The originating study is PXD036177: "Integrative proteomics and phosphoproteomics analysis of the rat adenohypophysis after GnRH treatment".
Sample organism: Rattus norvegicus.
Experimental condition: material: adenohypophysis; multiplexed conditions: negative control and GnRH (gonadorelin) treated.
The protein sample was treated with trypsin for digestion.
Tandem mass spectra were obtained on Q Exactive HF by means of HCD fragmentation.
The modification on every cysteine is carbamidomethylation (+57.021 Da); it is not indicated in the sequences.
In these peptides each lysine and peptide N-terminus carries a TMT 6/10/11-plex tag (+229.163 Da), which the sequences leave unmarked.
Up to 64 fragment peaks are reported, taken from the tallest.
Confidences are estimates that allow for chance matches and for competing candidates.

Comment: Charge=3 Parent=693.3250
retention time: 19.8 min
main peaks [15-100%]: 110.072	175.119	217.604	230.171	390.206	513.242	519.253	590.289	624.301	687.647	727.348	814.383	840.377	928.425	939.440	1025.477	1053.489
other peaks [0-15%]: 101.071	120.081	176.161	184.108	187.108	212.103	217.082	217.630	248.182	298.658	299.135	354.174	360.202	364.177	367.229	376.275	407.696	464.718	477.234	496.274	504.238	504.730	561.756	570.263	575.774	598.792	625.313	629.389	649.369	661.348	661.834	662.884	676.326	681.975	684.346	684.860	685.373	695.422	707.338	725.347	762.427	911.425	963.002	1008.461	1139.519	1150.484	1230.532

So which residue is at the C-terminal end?
It is arginine (R).

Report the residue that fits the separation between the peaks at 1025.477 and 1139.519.
Subtraction gives 114.042, which matches the residue mass of asparagine (N) (114.043).

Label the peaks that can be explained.
y1 at 175.119, y4 at 519.253, y5 at 590.289, y6 at 727.348, y6++ at 364.177, y7 at 814.383, y7++ at 407.696, y8 at 928.425, y8++ at 464.718, y9 at 1025.477, y9++ at 513.242, y10 at 1139.519, y10++ at 570.263, b1 at 390.206, b2 at 477.234, b3 at 624.301, b4 at 725.347, b5 at 840.377, b6 at 939.440, b7 at 1053.489, y9-NH3 at 1008.461, y9-H2O++ at 504.238, y9-NH3++ at 504.730, y10-NH3++ at 561.756, b4-H2O at 707.338, p-NH3+++ at 687.647, int. NP-CO at 184.108, int. NP at 212.103, int. TD at 217.082, int. PNS at 299.135, Q immonium at 101.071, H immonium at 110.072, F immonium at 120.081, whole tag at 230.171

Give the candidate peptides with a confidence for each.
- CSFTDVNPNSHAEQSR 99%